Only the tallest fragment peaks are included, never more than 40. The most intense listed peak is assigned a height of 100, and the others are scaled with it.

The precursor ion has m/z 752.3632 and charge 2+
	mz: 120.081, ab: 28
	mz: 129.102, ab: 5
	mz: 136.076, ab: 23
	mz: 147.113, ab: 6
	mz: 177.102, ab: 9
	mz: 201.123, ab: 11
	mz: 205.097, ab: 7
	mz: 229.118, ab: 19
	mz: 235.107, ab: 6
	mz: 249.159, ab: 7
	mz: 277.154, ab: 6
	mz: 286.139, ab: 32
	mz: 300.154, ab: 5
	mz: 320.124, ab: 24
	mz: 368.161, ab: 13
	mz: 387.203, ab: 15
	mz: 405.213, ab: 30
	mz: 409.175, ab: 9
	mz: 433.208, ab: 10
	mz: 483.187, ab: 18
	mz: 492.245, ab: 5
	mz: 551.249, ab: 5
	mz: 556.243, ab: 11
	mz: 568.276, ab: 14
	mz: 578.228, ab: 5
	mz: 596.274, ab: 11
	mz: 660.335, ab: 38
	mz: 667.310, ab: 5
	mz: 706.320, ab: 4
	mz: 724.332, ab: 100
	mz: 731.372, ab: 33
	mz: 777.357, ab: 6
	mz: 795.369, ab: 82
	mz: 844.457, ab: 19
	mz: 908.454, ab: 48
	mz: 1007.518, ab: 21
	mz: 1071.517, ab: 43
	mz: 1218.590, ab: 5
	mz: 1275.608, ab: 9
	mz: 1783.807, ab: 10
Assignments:
ion	m/z
y1 +K	147.113
y3 +M(+15.99)D	409.175
y4 +F	556.243
y6 +PA	724.332
y7 +A	795.369
y8 +I	908.454
y9 +Y	1071.517
y10 +F	1218.590
y11 +G	1275.608
b2 +LD	229.118
b3 +G	286.139
b4 +F	433.208
b5 +Y	596.274
y1-H2O	129.102
y4-CH4SO	492.245
y6-CH4SO	660.335
y6-H2O	706.320
y7-CH4SO	731.372
y7-H2O	777.357
y8-CH4SO	844.457
y9-CH4SO	1007.518
a2	201.123
a4	405.213
a5	568.276
internal GF-CO	177.102
internal GF	205.097
internal YI-CO	249.159
internal YI	277.154
internal DGF	320.124
internal GFY	368.161
internal APAF	387.203
internal DGFY	483.187
internal PAFM(+15.99)D	578.228
imm(F)	120.081
imm(Y)	136.076
Suggested sequence: LDGFYIAPAFM(+15.99)DK, secure, 99%
Elemental formula: C71H102N14O20S
Calculated mass: 1502.7116 Da
Share of listed intensity explained: 96%
Observed mass: 1502.712 Da
Stretches of unproven order: L1-D2, P8-A9, M11-D12

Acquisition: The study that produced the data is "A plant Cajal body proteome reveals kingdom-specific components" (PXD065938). Species of origin: Nicotiana benthamiana. Conditions of this sample: material: leaf nuclear fractions and isolated Cajal bodies; extract: fluorescence-activated sorted nuclei and particles, crosslink reversed; method: label-free, Orbitrap Exploris 480, top20 HCD; pooled peak list. Proteolysis was carried out with trypsin. Processing: isotope clusters collapsed and converted to charge 1; other peaks left as measured.